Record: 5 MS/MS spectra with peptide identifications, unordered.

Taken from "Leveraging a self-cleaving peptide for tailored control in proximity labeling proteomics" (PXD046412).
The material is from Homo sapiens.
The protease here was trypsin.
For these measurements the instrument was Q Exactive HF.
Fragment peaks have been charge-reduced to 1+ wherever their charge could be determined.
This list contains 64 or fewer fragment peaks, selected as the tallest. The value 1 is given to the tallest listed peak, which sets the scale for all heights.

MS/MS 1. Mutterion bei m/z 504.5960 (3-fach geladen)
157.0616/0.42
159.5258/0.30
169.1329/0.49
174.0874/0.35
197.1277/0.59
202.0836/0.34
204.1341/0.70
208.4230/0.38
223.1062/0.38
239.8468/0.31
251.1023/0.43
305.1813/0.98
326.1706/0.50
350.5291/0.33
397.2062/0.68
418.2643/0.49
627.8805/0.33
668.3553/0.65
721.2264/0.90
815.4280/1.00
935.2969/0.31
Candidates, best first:
1. NSPVEAVFSYLTGK [good, 90%]
Modifications: none | Formula: C69H106N16O22 | Calculated monoisotopic mass: 1510.7668 Da | Order taken from the database: N1-S2, P3-V7, S9-Y10, G13-K14
Peak assignments: int. PV-CO = 169.13 | a2 = 174.09 | int. PV = 197.13 | b2 = 202.08 | y2 = 204.13 | int. SY-CO = 223.11 | int. SY = 251.10 | y3 = 305.18 | y6-NH3++ = 326.17 | int. PVEA = 397.21 | y4 = 418.26 | y6 = 668.36 | y7 = 815.43

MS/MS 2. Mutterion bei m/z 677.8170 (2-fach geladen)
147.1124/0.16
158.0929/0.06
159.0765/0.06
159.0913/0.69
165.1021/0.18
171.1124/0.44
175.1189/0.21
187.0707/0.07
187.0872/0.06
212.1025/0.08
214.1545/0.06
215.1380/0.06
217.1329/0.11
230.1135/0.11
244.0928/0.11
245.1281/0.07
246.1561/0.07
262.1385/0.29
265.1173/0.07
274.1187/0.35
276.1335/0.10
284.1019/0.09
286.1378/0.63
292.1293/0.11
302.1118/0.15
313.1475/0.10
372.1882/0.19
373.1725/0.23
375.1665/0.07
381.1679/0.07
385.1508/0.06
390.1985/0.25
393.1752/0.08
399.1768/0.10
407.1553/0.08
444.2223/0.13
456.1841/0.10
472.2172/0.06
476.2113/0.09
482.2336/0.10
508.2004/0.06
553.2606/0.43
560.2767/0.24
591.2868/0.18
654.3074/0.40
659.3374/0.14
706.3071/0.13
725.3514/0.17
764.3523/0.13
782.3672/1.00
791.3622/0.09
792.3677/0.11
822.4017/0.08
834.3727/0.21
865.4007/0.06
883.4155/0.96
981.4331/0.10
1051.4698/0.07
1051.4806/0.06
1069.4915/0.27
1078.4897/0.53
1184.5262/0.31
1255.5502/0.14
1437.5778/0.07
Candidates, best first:
1. VADWTGATYQDK [firm, 99%]
Modifications: none | Formula: C60H87N15O21 | Calculated monoisotopic mass: 1353.6201 Da | Order taken from the database: none
Peak assignments: y1 = 147.11 | int. TG = 159.08 | imm W = 159.09 | b2 = 171.11 | int. AD = 187.07 | int. TGA-H2O = 212.10 | int. TGA = 230.11 | int. QD = 244.09 | y2 = 262.14 | int. TY = 265.12 | int. DW-CO = 274.12 | b3 = 286.14 | int. YQ = 292.13 | int. DW = 302.11 | y3-H2O = 372.19 | y3-NH3 = 373.17 | int. TYQ-H2O = 375.17 | y3 = 390.20 | int. TYQ = 393.18 | int. YQD = 407.16 | a4 = 444.22 | b4 = 472.22 | int. TYQD = 508.20 | y4 = 553.26 | y5 = 654.31 | y6 = 725.35 | y7-H2O = 764.35 | y7 = 782.37 | y8-H2O = 865.40 | y8 = 883.42 | y9-H2O = 1051.48 | y9 = 1069.49 | y10 = 1184.53 | y11 = 1255.55

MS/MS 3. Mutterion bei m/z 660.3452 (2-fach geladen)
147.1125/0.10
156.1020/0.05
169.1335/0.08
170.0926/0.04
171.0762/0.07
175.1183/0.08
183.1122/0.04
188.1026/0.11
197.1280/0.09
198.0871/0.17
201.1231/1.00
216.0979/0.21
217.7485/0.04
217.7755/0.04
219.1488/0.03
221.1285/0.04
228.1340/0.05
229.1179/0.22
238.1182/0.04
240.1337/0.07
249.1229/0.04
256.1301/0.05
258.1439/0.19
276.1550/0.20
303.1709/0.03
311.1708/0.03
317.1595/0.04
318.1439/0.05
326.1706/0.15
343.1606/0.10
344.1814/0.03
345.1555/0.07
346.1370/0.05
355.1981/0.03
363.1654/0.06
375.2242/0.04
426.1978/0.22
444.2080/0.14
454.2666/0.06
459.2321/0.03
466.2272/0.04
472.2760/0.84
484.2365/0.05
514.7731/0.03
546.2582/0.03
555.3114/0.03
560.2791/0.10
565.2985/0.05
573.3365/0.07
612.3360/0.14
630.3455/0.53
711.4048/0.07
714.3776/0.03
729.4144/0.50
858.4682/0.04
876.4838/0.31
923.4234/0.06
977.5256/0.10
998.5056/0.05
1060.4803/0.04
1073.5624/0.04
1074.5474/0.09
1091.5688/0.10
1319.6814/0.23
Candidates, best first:
1. DINTFVGTPVEK [firm, 99%]
Modifications: none | Formula: C59H94N14O20 | Calculated monoisotopic mass: 1318.6769 Da | Order taken from the database: D1-I2, G7-T8
Peak assignments: y1 = 147.11 | int. PV-CO = 169.13 | int. NT-CO = 188.10 | int. PV = 197.13 | int. NT-H2O = 198.09 | a2 = 201.12 | int. NT = 216.10 | int. TF-CO = 221.13 | int. IN = 228.13 | b2 = 229.12 | int. GTP-H2O = 238.12 | int. TF = 249.12 | int. GTP = 256.13 | y2-H2O = 258.14 | y2 = 276.16 | int. PVE = 326.17 | b3 = 343.16 | int. NTF-H2O = 345.16 | int. VGTP = 355.20 | int. NTF = 363.17 | y3 = 375.22 | b4-H2O = 426.20 | b4 = 444.21 | y4-H2O = 454.27 | y4 = 472.28 | y5-H2O = 555.31 | y6-H2O = 612.34 | y6 = 630.35 | y7-H2O = 711.40 | y7 = 729.41 | y8-H2O = 858.47 | y8 = 876.48 | y9 = 977.53 | y10-H2O = 1073.56 | y10-NH3 = 1074.55 | y10 = 1091.57 | parent = 1319.68

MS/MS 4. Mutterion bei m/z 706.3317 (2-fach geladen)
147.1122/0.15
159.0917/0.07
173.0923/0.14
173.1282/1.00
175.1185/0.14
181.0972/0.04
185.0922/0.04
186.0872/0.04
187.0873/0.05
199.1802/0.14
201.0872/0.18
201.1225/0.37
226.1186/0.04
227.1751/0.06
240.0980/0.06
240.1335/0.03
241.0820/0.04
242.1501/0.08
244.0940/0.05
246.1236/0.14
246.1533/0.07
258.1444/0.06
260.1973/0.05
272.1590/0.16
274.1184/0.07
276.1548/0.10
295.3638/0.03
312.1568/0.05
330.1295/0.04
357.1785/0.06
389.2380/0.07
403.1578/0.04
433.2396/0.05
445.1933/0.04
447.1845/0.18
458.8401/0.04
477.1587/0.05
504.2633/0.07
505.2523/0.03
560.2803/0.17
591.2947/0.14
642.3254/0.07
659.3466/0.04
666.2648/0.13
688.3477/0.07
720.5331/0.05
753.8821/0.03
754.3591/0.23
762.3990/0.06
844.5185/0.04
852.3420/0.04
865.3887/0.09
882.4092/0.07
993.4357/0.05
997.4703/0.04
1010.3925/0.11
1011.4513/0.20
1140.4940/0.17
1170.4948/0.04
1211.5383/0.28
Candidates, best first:
1. SIAEEQYSDLEK [firm, 99%]
Modifications: none | Formula: C60H94N14O25 | Calculated monoisotopic mass: 1410.6515 Da | Order taken from the database: S1-I2
Peak assignments: y1 = 147.11 | int. AE-CO = 173.09 | a2 = 173.13 | int. AE = 201.09 | b2 = 201.12 | y2-H2O = 258.14 | b3 = 272.16 | y2 = 276.15 | int. AEE = 330.13 | y3 = 389.24 | int. SDLE = 445.19 | y4 = 504.26 | y5 = 591.29 | y6 = 754.36 | y7-NH3 = 865.39 | y7 = 882.41 | y8 = 1011.45 | y9 = 1140.49 | y10 = 1211.54

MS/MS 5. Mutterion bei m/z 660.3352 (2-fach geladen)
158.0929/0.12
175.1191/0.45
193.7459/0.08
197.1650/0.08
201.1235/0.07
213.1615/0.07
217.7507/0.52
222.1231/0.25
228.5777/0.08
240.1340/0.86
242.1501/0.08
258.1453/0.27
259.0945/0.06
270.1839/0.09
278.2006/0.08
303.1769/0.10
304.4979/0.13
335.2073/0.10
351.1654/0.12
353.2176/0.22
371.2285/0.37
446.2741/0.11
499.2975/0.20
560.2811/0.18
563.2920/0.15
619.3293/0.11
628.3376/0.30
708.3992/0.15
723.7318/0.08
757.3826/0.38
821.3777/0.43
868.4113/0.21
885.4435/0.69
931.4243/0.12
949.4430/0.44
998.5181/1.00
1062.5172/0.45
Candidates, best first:
1. EKLQEEM[+15.9949]LQR [firm, 99%]
Modifications: oxidation on M7 | Formula: C54H94N16O20S | Calculated monoisotopic mass: 1318.6551 Da | Order taken from the database: E1-K2, M7-L8
Peak assignments: y1-NH3 = 158.09 | y1 = 175.12 | b2-H2O = 240.13 | int. LQ = 242.15 | b2 = 258.15 | int. EE = 259.09 | y2 = 303.18 | b3-H2O = 353.22 | b3 = 371.23 | b4 = 499.30 | y4 = 563.29 | b5 = 628.34 | b6 = 757.38 | y6 = 821.38 | y7-CH4SO = 885.44 | y7-H2O = 931.42 | y7 = 949.44 | y8 = 1062.52